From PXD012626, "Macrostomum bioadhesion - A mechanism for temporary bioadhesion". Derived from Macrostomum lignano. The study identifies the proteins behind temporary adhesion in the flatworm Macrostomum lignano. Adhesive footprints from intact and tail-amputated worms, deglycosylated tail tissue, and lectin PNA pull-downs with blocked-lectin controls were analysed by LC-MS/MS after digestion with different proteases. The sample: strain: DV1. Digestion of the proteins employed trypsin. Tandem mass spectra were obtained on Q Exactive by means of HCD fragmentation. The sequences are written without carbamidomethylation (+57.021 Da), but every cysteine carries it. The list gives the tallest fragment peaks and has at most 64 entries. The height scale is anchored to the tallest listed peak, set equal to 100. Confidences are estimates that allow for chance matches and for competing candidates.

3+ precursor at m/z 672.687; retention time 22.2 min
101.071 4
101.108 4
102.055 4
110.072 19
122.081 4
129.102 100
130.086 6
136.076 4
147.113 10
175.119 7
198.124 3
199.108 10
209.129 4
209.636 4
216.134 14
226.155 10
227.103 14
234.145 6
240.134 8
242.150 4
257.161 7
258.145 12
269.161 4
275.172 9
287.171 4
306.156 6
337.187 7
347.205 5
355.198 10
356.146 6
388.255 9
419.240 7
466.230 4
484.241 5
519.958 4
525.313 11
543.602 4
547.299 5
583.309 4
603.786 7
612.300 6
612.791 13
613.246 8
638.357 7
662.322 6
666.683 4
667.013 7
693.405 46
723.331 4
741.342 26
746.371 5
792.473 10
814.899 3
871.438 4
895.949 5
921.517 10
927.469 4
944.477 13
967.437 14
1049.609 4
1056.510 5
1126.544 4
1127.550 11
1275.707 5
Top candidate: KPEEGAEPEKEVPAHLQK [99%]
Modifications: none | Intensity explained: 85% | Bonds covered: 14 of 17 | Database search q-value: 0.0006 | Observed mass: 2015.039 Da | Order not fixed by the main ion series: G5-A6, P8-E9, P13-A14
Fragment ions: y1 at 147.113, y2 at 275.172, y3 at 388.255, y4 at 525.313, y6 at 693.405, y6++ at 347.205, y7 at 792.473, y8 at 921.517, y9 at 1049.609, y11 at 1275.707, y11++ at 638.357, y16++ at 895.949, y17++ at 944.477, b2 at 226.155, b3 at 355.198, b4 at 484.241, b6 at 612.300, b7 at 741.342, b9 at 967.437, b11++ at 612.791, b12++ at 662.322, b14++ at 746.371, b15++ at 814.899, b16++ at 871.438, y1-H2O at 129.102, y1-NH3 at 130.086, y2-H2O at 257.161, y2-NH3 at 258.145, b2-NH3 at 209.129, b3-H2O at 337.187, b4-H2O at 466.230, b7-H2O at 723.331, b11-H2O++ at 603.786, a1 at 101.108, parent-H2O+++ at 666.683, parent-NH3+++ at 667.013, int PE-CO at 199.108, int PE at 227.103, int LQ at 242.150, int PAH at 306.156, int PEE at 356.146, int PAHL at 419.240, int PAHLQ at 547.299, int PEKEV at 583.309, int PEEGAE at 613.246, Imm-Q at 101.071, Imm-E at 102.055, Imm-H at 110.072